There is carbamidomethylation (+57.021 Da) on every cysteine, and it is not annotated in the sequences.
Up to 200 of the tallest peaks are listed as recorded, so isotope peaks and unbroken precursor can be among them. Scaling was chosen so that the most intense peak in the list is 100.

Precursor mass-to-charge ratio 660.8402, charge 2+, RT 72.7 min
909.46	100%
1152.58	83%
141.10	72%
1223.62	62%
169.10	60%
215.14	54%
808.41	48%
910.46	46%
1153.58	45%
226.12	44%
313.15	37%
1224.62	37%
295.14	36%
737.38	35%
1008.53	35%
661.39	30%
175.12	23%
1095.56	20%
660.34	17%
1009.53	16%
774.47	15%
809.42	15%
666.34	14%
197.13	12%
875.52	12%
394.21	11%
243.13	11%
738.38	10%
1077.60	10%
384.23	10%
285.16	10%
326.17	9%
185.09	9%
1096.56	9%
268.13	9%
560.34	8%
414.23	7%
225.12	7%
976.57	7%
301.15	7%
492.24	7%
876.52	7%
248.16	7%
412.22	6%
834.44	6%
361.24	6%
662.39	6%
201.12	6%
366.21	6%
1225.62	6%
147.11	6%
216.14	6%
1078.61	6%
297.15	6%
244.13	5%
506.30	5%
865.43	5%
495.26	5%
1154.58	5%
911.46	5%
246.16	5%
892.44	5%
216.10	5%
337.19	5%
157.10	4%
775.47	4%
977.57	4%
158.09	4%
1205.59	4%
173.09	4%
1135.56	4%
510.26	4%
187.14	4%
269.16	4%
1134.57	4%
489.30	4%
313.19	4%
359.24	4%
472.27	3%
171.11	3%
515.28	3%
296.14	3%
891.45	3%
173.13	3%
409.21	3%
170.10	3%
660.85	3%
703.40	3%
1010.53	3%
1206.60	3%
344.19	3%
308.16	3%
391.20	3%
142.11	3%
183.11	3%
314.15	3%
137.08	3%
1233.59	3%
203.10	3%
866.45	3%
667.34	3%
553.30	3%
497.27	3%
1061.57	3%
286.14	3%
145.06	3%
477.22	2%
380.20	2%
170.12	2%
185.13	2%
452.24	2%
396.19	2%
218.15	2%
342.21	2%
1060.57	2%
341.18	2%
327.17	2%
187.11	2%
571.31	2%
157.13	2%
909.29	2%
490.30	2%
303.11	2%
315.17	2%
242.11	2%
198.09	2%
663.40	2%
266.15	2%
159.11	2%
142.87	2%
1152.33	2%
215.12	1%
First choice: PAGSVTAACFLAR
Confidence in the match: 99%
Mods: only the fixed ones
Elemental formula: C57H93N17O17S
Theoretical neutral mass: 1319.6656 Da
Intensity explained: 70%
Protein match: Probable cytosol aminopeptidase (pepA, Q1LJJ6)
Position in protein: 456-468
Taxon: Cupriavidus metallidurans
Neutral mass: 1319.666 Da
Order not shown by the fragments: none
Fragment annotation: 175.12: y1+; 246.16: y2+; 359.24: y3+; 506.30: y4+; 666.34: y5+; 737.38: y6+; 808.41: y7+; 909.46: y8+; 1008.53: y9+; 1095.56: y10+; 1152.58: y11+; 1223.62: y12+; 169.10: b2+; 226.12: b3+; 313.15: b4+; 412.22: b5+; 158.09: y1-NH3+; 342.21: y3-NH3+; 891.45: y8-H2O+; 1134.57: y11-H2O+; 1135.56: y11-NH3+; 295.14: b4-H2O+; 394.21: b5-H2O+; 495.26: b6-H2O+; 141.10: a2+; 285.16: a4+; 384.23: a5+; 145.06: GS internal; 157.13: LA-CO internal; 159.11: SV-CO internal; 173.09: TA internal; 173.13: VT-CO internal; 183.11: VT-H2O internal; 185.13: LA internal; 187.11: SV internal; 198.09: AGS-H2O internal; 201.12: VT internal; 216.10: AGS internal; 244.13: GSV internal; 303.11: AAC internal; 315.17: AGSV internal; 142.11: a2+ M+1; 170.10: b2+ M+1; 296.14: b4-H2O+ M+1; 314.15: b4+ M+1; 667.34: y5+ M+1; 738.38: y6+ M+1; 809.42: y7+ M+1; 910.46: y8+ M+1; 911.46: y8+ M+2; 1009.53: y9+ M+1; 1010.53: y9+ M+2; 1096.56: y10+ M+1; 1153.58: y11+ M+1; 1154.58: y11+ M+2; 1224.62: y12+ M+1; 1225.62: y12+ M+2

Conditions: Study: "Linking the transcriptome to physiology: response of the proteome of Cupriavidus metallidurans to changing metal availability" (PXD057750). The material is from Cupriavidus metallidurans CH34. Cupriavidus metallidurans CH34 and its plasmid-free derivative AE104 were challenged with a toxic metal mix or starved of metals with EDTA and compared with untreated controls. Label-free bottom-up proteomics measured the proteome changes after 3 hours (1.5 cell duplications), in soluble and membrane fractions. The sample: medium: Tris-buffered mineral salt medium with sodium gluconate. The protease used was trypsin. Acquired on Orbitrap Exploris 480 with HCD.